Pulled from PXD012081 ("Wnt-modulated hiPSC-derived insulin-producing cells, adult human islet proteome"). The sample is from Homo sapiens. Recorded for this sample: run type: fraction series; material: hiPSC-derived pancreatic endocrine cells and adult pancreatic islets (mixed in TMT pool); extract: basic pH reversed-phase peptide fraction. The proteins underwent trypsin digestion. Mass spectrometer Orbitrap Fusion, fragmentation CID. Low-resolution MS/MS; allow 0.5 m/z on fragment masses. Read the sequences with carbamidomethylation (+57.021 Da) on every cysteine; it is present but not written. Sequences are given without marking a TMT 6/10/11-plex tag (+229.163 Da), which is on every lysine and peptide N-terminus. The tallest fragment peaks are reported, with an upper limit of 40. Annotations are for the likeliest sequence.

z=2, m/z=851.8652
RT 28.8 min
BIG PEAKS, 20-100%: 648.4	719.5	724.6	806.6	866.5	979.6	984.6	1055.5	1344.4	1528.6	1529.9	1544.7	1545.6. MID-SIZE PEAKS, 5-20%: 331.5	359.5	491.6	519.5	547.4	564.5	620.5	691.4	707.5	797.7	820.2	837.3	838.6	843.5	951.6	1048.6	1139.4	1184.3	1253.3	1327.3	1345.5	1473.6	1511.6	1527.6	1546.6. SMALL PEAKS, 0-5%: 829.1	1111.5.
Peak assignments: 564.5 y4+, 724.6 y5+ +C, 837.3 y6+ +I, 984.6 y7+ +F, 1055.5 y8+ +A, 1184.3 y9+ +E, 1344.4 y10+ +C, 359.5 b1+ +E, 648.4 b3+ +CE, 719.5 b4+ +A, 866.5 b5+ +F, 979.6 b6+ +I, 1139.4 b7+ +C, 1528.6 b10+ +NCD, 547.4 y4-NH3+, 707.5 y5-NH3+, 1511.6 b10-NH3+, 331.5 a1+, 620.5 a3+, 691.4 a4+, 951.6 a6+, 1111.5 a7+, 519.5 b2+ or y8-H2O++, 1345.5 y10+ isotope
Proposed sequence: ECEAFICNCDR (confidence 0.99)
Modifications: only the fixed ones; Chemical formula: C65[13C]4H108N19[15N]O24S3; Intensity explained: 65%; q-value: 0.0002; Protein: Phospholipase A2 (PLA2G1B, P04054); Precursor neutral mass: 1701.716 Da; Order not shown by the fragments: N8-D10